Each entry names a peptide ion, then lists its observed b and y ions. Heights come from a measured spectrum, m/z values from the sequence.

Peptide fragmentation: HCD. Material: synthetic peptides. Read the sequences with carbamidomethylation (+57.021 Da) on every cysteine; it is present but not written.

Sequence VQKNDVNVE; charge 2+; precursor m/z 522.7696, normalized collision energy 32
148.060 699 y1
228.134 440 b2
247.129 739 y2
293.153 140 b5++
399.709 270 b7++
585.299 330 b5
684.367 330 b6
798.410 999 b7
817.405 509 y7
945.464 200 y8

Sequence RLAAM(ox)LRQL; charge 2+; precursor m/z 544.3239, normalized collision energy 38
132.102 666 y1
412.267 999 b4
414.747 666 b7++
529.346 666 y4
559.302 666 b5
818.455 333 y7

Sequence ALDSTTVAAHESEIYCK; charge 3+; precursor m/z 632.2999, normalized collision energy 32
147.113 330 y1
185.128 999 b2
300.155 330 b3
307.143 829 y2
470.207 480 y3
488.235 30 b5
533.237 230 y8++
568.756 130 y9++
583.291 200 y4
592.283 20 b12++
604.274 320 y10++
653.808 230 y11++
688.351 20 b7
704.332 290 y12++
712.333 50 y5
713.346 30 b14++
754.856 240 y13++
798.372 370 y14++
799.365 360 y6
830.425 90 b9
855.886 749 y15++
912.428 130 y16++
928.408 280 y7
1065.467 340 y8
1136.504 300 y9
1207.541 390 y10
1306.610 100 y11
1407.657 50 y12